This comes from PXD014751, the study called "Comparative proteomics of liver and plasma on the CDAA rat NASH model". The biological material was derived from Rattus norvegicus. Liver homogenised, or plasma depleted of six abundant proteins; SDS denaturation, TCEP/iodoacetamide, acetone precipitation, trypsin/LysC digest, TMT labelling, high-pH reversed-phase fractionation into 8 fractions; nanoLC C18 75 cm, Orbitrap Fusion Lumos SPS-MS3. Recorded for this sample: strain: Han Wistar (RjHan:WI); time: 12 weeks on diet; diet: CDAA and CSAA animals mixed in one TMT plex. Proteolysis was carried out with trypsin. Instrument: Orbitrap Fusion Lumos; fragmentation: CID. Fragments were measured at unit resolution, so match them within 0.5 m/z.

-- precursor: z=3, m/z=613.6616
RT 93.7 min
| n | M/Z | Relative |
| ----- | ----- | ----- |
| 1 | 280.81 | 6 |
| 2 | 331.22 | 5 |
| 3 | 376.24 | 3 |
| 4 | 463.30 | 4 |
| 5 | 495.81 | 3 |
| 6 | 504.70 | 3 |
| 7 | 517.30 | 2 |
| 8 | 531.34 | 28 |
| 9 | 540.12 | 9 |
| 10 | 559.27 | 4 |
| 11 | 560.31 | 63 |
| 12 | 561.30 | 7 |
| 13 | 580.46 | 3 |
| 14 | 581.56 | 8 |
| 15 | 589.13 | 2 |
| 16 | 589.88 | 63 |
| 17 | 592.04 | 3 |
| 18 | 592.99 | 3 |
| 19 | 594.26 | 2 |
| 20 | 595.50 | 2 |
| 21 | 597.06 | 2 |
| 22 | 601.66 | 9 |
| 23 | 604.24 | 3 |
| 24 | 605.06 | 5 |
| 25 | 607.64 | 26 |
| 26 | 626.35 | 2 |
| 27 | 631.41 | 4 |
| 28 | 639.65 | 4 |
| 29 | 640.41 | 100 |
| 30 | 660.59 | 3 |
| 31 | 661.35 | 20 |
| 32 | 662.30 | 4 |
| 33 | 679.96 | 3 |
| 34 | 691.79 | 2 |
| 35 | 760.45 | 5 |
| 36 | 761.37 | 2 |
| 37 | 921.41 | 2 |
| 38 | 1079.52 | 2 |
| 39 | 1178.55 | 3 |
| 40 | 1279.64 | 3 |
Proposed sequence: [TMT6plex]-ETESSSASAVTPSK[TMT6plex] (confident)
Elemental formula: C71[13C]8H133N17[15N]2O30; Calculated mass: 1837.9675 Da; Precursor mass error: -2.5 ppm; Intensity explained: 83%; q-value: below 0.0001; Protein's organism: Rattus norvegicus; Order not fixed by the main ion series: E1-E3, S4-A7
Interpreted peaks: 280.81: y3^2, 376.24: y1, 463.30: y2, 504.70: b8^2, 531.34: b9-H2O^2, 540.12: b9^2, 560.31: y3, 589.13: b3, 589.88: b10^2, 607.64: p-H2O^3, 631.41: b11-H2O^2, 640.41: b11^2, 661.35: y4, 662.30: y4+i, 679.96: b12-H2O^2, 760.45: y5, 761.37: y5+i, 921.41: b7, 1079.52: b9, 1178.55: b10, 1279.64: b11